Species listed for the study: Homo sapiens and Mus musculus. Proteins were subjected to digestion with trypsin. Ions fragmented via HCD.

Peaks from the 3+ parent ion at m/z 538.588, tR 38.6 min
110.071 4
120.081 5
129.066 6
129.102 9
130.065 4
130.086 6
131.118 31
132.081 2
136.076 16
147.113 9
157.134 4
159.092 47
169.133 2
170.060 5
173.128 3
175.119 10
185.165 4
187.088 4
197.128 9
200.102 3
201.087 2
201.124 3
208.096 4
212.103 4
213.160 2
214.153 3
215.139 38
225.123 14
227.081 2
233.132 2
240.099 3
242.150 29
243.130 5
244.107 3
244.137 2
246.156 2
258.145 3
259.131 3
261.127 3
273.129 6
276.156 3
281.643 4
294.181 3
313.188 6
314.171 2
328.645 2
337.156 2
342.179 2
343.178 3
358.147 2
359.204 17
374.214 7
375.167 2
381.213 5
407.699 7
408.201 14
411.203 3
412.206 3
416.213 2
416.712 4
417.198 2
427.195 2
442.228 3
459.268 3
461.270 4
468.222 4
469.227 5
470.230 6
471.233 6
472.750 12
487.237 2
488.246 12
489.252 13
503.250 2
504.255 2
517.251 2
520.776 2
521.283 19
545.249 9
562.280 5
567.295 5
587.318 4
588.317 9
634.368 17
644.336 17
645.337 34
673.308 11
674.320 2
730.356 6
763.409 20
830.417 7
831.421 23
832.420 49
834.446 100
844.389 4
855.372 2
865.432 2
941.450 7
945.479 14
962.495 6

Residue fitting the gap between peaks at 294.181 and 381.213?
Spacing 87.032 -> serine (S), residue mass 87.032.

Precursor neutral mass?
By the relation M = (m/z − 1.00728) × 3, M is 1612.742 Da.

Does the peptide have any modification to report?
No, none.

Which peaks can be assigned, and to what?
imm. W: 159.09
imm. Y: 136.08
b_5: 673.31
y_1-18: 129.10
b_4: 545.25
y_1: 147.11
y_7: 941.45
y_7^2+: 471.23
y_5: 730.36
b_4^2+: 273.13
y_1-17: 130.09
y_3: 381.21
imm. F: 120.08
y_4: 567.30
y_2: 294.18
b_5^2+: 337.16
b_5-17^2+: 328.65

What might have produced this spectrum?
MREQQPNYWSFK
Confidence: very strong
Other contenders: none
Probable co-eluting peptide: LQAEIFQAR/2 at m/z 538.30, with y_1 175.12, b_2 242.15, y_2 246.16, b_3 313.19, y_3 374.21, b_4 442.23, y_4 521.28, y_5 634.37, y_6 763.41, y_7 834.45